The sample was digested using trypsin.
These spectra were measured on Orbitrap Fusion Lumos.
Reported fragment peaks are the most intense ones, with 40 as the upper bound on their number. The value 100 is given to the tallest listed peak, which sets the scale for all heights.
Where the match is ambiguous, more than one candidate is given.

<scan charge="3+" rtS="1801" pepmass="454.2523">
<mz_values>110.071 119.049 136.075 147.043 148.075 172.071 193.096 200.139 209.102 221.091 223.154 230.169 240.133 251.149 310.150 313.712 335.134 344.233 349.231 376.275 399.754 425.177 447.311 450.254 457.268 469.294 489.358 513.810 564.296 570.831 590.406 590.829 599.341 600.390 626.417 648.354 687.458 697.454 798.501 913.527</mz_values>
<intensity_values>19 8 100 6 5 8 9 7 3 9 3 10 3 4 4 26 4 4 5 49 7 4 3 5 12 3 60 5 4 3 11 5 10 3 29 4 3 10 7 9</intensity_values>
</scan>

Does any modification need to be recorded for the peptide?
Yes, it is modified: a TMT 6/10/11-plex tag on K10.

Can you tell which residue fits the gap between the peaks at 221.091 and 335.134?
Delta = 114.043; match: asparagine (N) (residue mass 114.043).

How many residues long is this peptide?
Number of residues: 10.

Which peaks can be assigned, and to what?
110.071 = immonium H, 136.075 = immonium Y, 172.071 = internal GN, 193.096 = a2, 209.102 = internal AH, 221.091 = b2, 223.154 = internal HL-CO, 230.169 = whole tag, 251.149 = internal HL, 310.150 = internal TAH, 313.712 = y3++, 335.134 = b3, 349.231 = y4++, 376.275 = y1, 399.754 = y5++, 425.177 = internal DTAH, 457.268 = y6++, 489.358 = y2, 513.810 = y7++, 570.831 = y8++, 590.829 = y9-NH3++, 599.341 = y9++, 626.417 = y3, 697.454 = y4, 798.501 = y5, 913.527 = y6

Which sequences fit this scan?
YGNIDTAHLK(tmt)
Posterior probability: 99%

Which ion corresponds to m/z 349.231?
Identity of m/z 349.231: y4++ - the last 4 residues (AHLK), charge 2+.